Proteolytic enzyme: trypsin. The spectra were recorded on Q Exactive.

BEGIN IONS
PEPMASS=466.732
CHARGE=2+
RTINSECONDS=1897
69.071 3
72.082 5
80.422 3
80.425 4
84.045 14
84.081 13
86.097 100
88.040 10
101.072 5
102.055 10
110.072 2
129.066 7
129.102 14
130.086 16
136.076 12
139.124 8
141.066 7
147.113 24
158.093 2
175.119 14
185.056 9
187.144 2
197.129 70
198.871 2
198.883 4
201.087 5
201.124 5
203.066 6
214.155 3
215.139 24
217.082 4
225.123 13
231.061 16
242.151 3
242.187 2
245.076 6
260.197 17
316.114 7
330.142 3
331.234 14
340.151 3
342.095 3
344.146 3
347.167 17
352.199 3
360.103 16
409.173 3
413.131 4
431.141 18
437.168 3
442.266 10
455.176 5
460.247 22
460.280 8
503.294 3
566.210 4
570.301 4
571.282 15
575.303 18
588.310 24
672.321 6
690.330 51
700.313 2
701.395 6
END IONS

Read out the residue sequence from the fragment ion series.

The precursor, m/z 466.732 with charge state 2+, has neutral mass 931.449 Da.

In the y series, reading runs from the C-terminus and begins at water plus a proton (19.018):
y1 147.113: +128.095 = K
y2 260.197: +113.084 = L/I
y3 331.234: +71.037 = A
y4 460.280: +129.046 = E
y5 575.303: +115.023 = D
Going from the last y ion to the whole peptide (MH+): 357.15 = an unassigned stretch

Reading, N- to C-terminus: (357.15 Da)DEALK (unresolved stretches are given as masses). Mass does not tell L from I, so L stands for either.

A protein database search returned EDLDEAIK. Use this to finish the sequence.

357.15: EDL, 357.154 by calculation
The whole peptide comes to 931.450 Da, against 931.449 measured.

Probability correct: 99%
Fragment assignments:
m/z 84.045: imm E-H2O
m/z 84.081: imm K-NH3
m/z 86.097: imm L/I
m/z 88.040: imm D
m/z 102.055: a1
m/z 129.102: y1-H2O
m/z 130.086: y1-NH3
m/z 147.113: y1
m/z 217.082: a2
m/z 242.187: y2-H2O
m/z 245.076: b2
m/z 260.197: y2
m/z 316.114: int DEA
m/z 331.234: y3
m/z 340.151: b3-H2O
m/z 344.146: int DLD
m/z 442.266: y4-H2O
m/z 455.176: b4-H2O
m/z 460.280: y4
m/z 575.303: y5